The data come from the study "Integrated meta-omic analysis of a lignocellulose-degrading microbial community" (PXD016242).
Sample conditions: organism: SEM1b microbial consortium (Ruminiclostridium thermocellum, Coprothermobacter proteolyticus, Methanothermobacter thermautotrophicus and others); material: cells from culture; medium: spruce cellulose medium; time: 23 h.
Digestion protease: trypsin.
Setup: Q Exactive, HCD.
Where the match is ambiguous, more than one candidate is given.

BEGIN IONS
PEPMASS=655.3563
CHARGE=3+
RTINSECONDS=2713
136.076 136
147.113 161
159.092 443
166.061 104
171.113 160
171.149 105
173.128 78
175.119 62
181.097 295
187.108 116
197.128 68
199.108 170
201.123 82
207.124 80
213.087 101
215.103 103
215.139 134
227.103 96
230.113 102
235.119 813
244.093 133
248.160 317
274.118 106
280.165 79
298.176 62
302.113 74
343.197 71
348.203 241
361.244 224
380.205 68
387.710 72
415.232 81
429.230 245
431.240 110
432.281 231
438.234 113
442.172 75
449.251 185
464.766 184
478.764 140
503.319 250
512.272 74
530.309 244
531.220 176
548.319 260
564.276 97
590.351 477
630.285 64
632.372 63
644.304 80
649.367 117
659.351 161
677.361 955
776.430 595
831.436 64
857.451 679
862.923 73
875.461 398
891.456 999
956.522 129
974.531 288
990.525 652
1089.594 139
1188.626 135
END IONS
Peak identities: 147.113 y1; 159.092 imm(W); 171.113 internal PT-CO; 173.128 internal TV-CO; 181.097 internal PT-H2O; 187.108 internal VD-CO; 197.128 internal IT-H2O; 199.108 internal PT; 201.123 internal TV; 207.124 a2; 215.103 internal VD; 215.139 internal IT; 227.103 internal EP; 230.113 internal SAA; 235.119 b2; 248.160 y2; 274.118 internal WS; 280.165 internal PTV-H2O; 298.176 internal PTV; 302.113 internal DW; 343.197 internal SAAL; 348.203 b3; 361.244 y3; 380.205 y7-NH3^2; 387.710 b7^2; 429.230 b8-H2O^2; 431.240 b4-H2O; 432.281 y4; 438.234 b8^2; 449.251 b4; 478.764 b9-H2O^2; 503.319 y5; 512.272 internal PTVVD; 530.309 b5-H2O; 548.319 b5; 590.351 y6; 649.367 a6; 659.351 b6-H2O; 677.361 b6; 776.430 y7; 857.451 b8-H2O; 875.461 b8; 891.456 y8; 956.522 b9-H2O; 974.531 b9; 990.525 y9; 1089.594 y10; 1188.626 b11
Interpretation: PHITVEPTVVDWSAALTK, 0.99
Mods: none | Precursor mass error: +2.8 ppm | Explained intensity: 88% | Backbone bonds with an ion: 16 of 17 | Measured neutral mass: 1963.047 Da | Order not shown by the fragments: P1-H2